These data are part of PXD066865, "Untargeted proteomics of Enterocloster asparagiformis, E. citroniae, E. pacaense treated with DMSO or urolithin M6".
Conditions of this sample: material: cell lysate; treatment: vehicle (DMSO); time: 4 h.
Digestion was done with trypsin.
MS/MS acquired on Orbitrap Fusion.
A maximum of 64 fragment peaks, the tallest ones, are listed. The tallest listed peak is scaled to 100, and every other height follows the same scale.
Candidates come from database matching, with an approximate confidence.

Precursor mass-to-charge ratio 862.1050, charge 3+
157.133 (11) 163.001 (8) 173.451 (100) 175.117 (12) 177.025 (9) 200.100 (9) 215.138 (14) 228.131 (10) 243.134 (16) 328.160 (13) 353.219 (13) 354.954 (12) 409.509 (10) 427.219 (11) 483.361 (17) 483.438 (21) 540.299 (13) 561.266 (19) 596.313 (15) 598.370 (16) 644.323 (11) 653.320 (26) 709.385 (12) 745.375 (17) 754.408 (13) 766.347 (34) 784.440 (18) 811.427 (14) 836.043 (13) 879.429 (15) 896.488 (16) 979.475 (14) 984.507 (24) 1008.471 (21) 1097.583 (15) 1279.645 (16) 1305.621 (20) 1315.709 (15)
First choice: AGAPEGIIGWIDVPSLELTN[Deamidated]EVM[Oxidation]R
Match probability: 0.85
Competing matches: something else (confidence 0.15)
Modifications: deamidation on N20 and oxidation on M23; Formula: C114H182N28O38S; Monoisotopic mass: 2583.2891 Da; Intensity explained: 32%; Bonds covered: 8 of 23; Precursor neutral mass: 2583.293 Da; Order not fixed by the main ion series: A1-A3, P4-I7, G9-V13, P14-L16, T19-M23
Matched peaks: 175.117 [y1], 200.100 [b3], 427.219 [int. PSLE], 540.299 [int. PSLEL], 596.313 [b7], 644.323 [y11-H2O++], 653.320 [y11++], 709.385 [b8], 766.347 [y6], 879.429 [y7], 1008.471 [y8], 1279.645 [b13], 1305.621 [y11]